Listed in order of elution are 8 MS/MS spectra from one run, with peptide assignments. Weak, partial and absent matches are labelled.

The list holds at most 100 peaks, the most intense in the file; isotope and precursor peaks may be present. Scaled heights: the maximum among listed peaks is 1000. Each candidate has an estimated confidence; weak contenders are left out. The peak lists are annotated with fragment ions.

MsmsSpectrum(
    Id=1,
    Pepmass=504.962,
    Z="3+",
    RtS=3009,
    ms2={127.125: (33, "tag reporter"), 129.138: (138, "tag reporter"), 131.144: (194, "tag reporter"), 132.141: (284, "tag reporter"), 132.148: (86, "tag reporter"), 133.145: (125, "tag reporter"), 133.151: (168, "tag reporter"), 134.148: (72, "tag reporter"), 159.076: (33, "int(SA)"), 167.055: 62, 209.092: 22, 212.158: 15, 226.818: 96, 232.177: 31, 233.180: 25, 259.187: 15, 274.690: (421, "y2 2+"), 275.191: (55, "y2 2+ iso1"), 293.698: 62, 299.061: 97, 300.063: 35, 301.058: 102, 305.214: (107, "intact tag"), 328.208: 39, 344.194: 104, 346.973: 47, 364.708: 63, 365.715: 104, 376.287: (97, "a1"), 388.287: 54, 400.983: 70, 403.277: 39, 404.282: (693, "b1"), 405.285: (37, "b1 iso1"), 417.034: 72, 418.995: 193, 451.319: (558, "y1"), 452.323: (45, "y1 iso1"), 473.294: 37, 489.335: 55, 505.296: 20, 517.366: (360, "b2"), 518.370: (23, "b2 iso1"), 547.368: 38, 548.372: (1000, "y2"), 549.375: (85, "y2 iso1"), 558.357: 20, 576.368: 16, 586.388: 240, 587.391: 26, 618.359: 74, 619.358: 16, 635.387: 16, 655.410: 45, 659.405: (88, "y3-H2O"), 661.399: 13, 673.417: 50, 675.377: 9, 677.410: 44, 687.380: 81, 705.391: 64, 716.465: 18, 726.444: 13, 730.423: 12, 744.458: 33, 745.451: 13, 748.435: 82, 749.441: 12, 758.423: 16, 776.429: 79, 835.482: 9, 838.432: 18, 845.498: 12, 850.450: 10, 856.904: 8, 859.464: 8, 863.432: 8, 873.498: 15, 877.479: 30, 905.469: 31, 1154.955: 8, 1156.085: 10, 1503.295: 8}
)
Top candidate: [+304.2071]-VIC[+57.0215]SAEPK[+304.2071] as its M+1 isotope
Match probability: 0.95
Mods: a TMTpro tag on the N-terminus, carbamidomethylation on C3 and a TMTpro tag on K8 | Theoretical neutral mass: 1510.8674 Da

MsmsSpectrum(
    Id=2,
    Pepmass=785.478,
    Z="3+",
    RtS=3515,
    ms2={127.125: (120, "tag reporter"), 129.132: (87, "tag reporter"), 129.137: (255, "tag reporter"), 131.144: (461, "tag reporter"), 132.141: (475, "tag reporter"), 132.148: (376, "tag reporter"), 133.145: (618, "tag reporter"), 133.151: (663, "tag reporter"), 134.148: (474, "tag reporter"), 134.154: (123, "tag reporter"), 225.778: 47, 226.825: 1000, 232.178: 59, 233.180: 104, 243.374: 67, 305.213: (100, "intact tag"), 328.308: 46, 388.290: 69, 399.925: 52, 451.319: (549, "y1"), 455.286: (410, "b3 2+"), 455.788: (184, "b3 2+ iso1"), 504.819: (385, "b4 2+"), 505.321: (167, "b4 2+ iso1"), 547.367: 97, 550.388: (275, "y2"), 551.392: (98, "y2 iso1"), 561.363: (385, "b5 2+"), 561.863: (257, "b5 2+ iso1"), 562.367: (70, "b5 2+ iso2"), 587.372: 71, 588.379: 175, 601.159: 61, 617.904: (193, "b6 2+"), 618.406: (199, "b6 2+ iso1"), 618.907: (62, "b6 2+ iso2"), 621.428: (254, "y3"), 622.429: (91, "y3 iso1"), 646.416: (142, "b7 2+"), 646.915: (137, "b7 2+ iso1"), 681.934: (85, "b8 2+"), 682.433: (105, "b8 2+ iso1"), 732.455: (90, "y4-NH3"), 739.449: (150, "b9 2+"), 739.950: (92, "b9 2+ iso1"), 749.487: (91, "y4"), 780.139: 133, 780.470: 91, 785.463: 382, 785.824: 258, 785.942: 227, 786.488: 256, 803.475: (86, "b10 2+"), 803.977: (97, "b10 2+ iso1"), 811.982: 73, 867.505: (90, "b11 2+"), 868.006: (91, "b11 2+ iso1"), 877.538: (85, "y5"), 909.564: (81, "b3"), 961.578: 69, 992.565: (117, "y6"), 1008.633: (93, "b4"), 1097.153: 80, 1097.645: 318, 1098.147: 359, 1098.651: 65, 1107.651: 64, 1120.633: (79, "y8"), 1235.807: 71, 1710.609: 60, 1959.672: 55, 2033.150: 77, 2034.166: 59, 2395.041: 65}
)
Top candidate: [+304.2071]-K[+304.2071]GDVIIGAN[+0.9840]QQAVK[+304.2071]
Match probability: 0.99
Mods: a TMTpro tag on the N-terminus, a TMTpro tag on K1, deamidation on N9 and a TMTpro tag on K14 | Theoretical neutral mass: 2353.4151 Da

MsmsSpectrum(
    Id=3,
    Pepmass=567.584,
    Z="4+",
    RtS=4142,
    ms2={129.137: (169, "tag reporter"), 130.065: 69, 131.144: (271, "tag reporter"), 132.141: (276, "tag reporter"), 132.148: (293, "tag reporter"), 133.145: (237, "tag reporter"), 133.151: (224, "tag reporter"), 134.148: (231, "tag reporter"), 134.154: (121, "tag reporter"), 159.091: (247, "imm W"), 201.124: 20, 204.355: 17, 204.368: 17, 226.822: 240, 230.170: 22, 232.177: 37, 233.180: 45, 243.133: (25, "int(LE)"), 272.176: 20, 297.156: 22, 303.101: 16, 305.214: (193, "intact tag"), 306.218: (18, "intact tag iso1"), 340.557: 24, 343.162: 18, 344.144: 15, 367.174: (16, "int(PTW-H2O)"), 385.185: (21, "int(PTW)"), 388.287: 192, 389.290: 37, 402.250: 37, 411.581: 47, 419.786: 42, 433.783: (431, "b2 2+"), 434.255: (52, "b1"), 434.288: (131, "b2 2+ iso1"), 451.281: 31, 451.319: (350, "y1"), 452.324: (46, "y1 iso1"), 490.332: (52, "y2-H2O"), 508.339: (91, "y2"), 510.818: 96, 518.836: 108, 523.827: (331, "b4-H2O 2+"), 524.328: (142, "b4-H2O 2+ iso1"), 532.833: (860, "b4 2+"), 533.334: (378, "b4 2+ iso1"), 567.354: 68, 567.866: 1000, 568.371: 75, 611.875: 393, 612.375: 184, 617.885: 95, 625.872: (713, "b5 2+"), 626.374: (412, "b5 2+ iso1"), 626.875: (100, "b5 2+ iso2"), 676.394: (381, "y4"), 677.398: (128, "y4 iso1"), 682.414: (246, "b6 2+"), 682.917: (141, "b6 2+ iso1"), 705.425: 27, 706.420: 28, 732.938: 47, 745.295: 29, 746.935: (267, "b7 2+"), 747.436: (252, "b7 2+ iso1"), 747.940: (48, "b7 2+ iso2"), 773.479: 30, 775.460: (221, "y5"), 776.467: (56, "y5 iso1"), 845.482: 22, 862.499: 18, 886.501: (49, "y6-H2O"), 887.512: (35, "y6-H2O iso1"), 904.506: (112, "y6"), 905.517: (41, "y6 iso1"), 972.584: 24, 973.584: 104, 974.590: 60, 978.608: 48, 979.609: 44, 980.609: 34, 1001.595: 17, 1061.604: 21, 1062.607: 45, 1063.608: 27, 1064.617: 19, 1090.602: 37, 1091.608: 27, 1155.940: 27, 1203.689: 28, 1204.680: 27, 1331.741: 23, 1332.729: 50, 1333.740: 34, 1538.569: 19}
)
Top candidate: [+304.2071]-EK[+304.2071]PTWLEVD[-18.0106]AGK[+304.2071]
Match probability: 0.85
Mods: a TMTpro tag on the N-terminus, a TMTpro tag on K2, dehydration on D9 and a TMTpro tag on K12 | Theoretical neutral mass: 2266.3143 Da

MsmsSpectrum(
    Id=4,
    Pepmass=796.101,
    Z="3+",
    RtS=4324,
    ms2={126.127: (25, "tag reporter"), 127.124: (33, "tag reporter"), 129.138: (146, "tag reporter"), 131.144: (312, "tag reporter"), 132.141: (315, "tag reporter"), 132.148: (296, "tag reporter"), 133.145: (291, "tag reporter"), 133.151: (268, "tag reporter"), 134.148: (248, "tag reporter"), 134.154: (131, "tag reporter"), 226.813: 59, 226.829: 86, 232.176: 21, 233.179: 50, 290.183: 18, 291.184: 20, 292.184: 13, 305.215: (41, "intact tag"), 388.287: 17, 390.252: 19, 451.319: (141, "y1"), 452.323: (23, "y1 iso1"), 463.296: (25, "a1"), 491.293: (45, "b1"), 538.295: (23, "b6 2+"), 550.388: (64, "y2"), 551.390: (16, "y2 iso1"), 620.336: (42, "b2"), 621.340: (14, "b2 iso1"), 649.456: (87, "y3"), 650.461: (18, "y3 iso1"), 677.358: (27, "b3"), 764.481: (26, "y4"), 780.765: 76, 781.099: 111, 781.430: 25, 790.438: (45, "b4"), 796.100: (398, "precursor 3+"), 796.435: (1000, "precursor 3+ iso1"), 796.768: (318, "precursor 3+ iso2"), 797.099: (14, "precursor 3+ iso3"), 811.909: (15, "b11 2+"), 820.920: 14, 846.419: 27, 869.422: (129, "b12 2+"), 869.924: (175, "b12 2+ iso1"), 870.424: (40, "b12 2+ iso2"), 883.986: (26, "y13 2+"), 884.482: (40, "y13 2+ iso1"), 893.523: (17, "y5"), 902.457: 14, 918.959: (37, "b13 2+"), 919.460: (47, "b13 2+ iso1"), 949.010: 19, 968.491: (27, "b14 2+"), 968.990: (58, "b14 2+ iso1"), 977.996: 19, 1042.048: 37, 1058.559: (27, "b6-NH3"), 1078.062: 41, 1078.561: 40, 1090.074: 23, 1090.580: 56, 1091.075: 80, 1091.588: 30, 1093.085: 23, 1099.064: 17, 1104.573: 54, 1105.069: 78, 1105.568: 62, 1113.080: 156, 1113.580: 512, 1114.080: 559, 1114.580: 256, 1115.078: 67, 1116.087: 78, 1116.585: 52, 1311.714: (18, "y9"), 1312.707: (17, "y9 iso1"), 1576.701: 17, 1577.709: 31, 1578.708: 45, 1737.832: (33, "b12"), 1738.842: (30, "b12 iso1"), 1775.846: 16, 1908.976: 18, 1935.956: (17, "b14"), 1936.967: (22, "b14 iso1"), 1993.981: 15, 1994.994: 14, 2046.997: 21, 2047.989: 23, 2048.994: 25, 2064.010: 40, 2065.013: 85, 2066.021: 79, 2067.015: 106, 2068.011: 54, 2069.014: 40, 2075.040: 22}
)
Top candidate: [+304.2071]-WEGIT[+27.9949]RPYSAEDVVK[+304.2071]
Match probability: 0.90
Mods: a TMTpro tag on the N-terminus, formylation on T5 and a TMTpro tag on K15 | Theoretical neutral mass: 2385.2826 Da

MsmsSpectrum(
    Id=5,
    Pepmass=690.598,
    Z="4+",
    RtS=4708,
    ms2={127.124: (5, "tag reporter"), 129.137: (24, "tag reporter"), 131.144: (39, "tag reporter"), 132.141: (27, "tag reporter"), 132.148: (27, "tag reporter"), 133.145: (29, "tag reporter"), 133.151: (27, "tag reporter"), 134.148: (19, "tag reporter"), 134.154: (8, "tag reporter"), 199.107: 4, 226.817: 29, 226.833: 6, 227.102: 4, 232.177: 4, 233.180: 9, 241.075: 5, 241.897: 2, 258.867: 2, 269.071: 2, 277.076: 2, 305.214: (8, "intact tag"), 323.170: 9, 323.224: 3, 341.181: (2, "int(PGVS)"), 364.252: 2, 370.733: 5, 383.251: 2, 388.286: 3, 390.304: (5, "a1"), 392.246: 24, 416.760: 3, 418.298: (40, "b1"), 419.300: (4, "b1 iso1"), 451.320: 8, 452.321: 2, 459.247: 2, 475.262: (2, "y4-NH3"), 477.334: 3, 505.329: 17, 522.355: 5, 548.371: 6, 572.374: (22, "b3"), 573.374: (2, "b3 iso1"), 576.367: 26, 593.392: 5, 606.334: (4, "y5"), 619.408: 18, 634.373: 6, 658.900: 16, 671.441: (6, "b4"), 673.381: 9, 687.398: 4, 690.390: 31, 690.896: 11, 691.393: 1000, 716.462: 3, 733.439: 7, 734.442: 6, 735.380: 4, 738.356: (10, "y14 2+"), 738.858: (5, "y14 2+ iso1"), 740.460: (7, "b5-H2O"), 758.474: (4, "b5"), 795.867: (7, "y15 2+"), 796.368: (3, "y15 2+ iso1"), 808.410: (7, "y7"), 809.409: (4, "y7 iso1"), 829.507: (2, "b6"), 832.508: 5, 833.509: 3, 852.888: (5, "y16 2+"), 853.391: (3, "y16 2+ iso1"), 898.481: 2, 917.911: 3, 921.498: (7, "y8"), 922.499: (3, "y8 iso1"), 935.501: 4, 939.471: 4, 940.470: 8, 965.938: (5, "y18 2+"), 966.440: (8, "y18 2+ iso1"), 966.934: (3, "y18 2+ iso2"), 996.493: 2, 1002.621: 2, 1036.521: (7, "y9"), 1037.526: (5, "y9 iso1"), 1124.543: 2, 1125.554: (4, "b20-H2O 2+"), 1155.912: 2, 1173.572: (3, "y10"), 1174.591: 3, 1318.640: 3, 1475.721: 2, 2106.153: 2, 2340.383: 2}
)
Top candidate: [+304.2071]-IPGVSAPENN[+0.9840]GTGSHDLAMNFGIR
Match probability: 0.98
Mods: a TMTpro tag on the N-terminus and deamidation on N10 | Theoretical neutral mass: 2758.3669 Da

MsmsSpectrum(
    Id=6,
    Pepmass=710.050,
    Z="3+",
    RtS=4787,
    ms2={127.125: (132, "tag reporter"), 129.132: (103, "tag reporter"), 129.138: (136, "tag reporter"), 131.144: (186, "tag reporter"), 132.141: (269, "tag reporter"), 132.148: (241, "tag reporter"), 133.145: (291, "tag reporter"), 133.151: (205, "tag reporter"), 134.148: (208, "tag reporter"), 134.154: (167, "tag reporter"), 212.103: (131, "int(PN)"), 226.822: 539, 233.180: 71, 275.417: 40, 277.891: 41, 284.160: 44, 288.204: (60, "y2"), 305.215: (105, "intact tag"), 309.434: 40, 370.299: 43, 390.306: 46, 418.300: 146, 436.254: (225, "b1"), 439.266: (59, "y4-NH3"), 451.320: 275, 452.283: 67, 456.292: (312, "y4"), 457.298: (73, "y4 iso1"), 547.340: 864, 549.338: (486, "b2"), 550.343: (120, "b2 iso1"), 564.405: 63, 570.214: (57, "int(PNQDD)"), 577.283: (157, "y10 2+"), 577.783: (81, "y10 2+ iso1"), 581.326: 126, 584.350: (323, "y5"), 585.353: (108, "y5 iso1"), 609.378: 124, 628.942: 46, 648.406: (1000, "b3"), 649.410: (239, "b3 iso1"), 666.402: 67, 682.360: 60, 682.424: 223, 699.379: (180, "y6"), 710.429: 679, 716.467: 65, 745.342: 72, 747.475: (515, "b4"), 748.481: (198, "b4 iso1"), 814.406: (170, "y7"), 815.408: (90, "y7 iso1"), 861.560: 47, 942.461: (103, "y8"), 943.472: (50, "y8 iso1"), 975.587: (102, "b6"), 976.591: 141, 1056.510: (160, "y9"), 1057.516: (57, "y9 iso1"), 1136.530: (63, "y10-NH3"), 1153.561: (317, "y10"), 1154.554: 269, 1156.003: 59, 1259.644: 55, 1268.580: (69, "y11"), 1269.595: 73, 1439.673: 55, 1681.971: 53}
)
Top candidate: [+304.2071]-MLVVIDPNQDDQPALR
Match probability: 0.99
Mods: a TMTpro tag on the N-terminus | Theoretical neutral mass: 2127.1319 Da

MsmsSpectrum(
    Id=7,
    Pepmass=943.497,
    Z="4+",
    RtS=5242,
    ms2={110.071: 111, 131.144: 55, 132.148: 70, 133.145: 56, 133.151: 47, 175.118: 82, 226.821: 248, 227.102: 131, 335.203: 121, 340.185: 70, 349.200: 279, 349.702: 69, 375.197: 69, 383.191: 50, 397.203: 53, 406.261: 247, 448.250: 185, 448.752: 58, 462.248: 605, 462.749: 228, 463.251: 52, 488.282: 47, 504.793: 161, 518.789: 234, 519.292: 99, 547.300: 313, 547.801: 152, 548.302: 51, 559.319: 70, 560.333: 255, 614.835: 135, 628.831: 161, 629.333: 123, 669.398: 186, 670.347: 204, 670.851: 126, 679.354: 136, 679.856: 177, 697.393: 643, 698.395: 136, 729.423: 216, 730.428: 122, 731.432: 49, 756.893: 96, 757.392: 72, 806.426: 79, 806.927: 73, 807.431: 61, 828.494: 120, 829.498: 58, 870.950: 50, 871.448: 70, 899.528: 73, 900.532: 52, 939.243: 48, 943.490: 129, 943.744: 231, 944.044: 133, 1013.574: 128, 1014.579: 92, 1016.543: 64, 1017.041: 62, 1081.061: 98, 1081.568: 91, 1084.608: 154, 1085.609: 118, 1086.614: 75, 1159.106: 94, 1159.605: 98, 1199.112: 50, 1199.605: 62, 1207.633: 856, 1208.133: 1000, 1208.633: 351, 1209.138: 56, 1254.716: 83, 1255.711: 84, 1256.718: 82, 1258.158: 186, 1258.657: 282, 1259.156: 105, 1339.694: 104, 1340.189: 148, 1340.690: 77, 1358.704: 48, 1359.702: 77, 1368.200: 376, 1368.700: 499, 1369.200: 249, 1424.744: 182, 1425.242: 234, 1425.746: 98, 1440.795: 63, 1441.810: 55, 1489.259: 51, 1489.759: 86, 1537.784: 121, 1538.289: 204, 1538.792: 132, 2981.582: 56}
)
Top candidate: no confident match

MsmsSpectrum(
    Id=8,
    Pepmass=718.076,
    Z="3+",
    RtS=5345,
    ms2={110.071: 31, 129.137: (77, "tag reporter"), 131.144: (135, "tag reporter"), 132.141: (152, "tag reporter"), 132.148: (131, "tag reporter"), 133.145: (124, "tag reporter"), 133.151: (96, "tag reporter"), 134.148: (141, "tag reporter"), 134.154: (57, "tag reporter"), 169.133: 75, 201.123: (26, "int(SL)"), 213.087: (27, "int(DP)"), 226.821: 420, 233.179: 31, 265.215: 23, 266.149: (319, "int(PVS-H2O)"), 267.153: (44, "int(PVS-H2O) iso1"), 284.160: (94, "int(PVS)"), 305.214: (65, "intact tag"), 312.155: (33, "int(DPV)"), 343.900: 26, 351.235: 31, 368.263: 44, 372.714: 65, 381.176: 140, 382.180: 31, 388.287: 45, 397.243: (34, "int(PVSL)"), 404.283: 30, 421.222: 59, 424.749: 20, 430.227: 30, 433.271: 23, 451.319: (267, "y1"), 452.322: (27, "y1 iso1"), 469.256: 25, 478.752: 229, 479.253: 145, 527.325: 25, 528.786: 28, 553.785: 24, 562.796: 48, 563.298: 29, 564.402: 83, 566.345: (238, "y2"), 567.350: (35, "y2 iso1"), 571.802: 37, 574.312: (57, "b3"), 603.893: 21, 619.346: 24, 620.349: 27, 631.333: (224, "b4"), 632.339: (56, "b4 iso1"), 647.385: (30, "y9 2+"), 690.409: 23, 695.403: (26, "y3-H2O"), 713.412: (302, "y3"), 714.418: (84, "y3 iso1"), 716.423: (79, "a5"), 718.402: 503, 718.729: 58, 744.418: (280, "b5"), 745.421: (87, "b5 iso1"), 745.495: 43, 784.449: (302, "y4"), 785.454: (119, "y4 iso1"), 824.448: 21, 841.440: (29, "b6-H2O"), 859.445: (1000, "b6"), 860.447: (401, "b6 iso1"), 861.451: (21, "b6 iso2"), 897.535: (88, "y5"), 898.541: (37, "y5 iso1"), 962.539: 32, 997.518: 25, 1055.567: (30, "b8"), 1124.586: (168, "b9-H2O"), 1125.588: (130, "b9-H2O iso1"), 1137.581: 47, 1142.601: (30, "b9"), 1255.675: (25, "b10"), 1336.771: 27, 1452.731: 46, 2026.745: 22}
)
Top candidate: [+304.2071]-D[-18.0106]ATGIDPVSLIAFDK[+304.2071]
Match probability: 0.50
Runners-up: [+304.2071]-DAT[-18.0106]GIDPVSLIAFDK[+304.2071] (0.40)
The doubt is over which residue is modified.

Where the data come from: The proteins underwent trypsin digestion. Instrument | Orbitrap Fusion Lumos.